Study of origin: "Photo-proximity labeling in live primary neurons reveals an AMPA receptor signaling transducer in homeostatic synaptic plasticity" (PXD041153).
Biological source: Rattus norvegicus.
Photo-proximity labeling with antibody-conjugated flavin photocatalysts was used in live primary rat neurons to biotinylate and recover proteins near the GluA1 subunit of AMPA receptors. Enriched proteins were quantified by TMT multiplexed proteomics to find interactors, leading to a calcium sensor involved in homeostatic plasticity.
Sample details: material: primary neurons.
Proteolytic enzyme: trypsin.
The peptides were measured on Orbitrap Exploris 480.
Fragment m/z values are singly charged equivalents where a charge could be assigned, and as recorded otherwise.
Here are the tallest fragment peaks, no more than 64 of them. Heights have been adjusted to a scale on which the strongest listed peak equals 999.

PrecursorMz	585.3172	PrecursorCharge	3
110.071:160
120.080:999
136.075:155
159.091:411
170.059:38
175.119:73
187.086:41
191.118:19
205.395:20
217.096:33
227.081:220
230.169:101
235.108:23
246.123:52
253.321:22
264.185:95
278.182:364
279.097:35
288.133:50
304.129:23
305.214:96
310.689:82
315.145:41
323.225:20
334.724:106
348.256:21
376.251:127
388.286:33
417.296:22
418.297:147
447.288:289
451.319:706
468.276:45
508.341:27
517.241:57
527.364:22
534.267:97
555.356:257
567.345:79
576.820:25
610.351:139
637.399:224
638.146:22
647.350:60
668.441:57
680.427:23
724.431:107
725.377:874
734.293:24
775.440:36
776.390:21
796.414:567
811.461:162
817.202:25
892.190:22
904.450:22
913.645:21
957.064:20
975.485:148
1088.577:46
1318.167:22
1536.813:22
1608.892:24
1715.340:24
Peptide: [TMTpro]-AAYDAFSSWK[TMTpro]
Confidence: near certain
Mods: a TMTpro tag on the N-terminus and a TMTpro tag on K10
Calculated monoisotopic mass: 1752.9332 Da
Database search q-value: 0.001
From protein: Succinate-semialdehyde dehydrogenase, mitochondrial (Aldh5a1, P51650)
Stretches of unproven order: none
Explained peaks: 120.080 -> Imm-F, 725.377 -> b4, 451.319 -> y1, 796.414 -> b5, 159.091 -> Imm-W, 447.288 -> b2, 637.399 -> y2, 811.461 -> y4, 136.075 -> Imm-Y, 610.351 -> b3, 376.251 -> b1, 724.431 -> y3, 305.214 -> whole tag, 310.689 -> y2-NH3²⁺, 279.097 -> int(YD), 235.108 -> int(AY), 348.256 -> a1